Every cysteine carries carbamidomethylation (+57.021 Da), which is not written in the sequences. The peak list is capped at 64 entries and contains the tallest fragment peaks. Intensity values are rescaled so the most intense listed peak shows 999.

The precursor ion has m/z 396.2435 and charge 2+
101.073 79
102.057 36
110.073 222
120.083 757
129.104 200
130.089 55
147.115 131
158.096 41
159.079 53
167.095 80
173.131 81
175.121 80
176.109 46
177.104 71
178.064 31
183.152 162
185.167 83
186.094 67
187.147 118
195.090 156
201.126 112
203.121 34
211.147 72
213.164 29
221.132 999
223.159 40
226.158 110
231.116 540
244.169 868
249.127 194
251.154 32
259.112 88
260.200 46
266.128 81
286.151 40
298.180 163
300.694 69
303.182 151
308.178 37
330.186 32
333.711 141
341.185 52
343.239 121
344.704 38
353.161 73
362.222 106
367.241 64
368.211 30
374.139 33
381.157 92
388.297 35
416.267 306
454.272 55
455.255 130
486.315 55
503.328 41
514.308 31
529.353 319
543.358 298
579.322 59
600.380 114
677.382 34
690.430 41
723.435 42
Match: TFSIVPK
P(correct): 98%
Modified residues: none
Formula: C38H62N8O10
Precursor error: +17.1 ppm
Explained intensity: 54%
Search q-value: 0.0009
Specificity: one end was not made by the enzyme
Stretches of unproven order: S3-I4
Ions assigned: immonium F (120.083); y1-H2O (129.104); y1-NH3 (130.089); y1 (147.115); internal SI-CO (173.131); internal IV-CO (185.167); internal SI (201.126); internal IV (213.164); a2 (221.132); y2-H2O (226.158); b2-H2O (231.116); y2 (244.169); b2 (249.127); y3 (343.239); y5 (543.358); y6 (690.430)

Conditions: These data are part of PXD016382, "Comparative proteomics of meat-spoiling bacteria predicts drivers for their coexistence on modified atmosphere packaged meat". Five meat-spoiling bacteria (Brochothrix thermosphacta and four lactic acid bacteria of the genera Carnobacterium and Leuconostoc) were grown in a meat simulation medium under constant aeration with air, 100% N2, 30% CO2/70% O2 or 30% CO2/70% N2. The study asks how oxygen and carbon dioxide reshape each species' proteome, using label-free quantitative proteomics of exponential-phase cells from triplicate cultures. Experimental condition: material: bacterial cells; medium: meat simulation medium; time: exponential growth phase. Enzymatic digestion was performed using trypsin. Fragmentation by HCD; spectra measured on Q Exactive HF-X.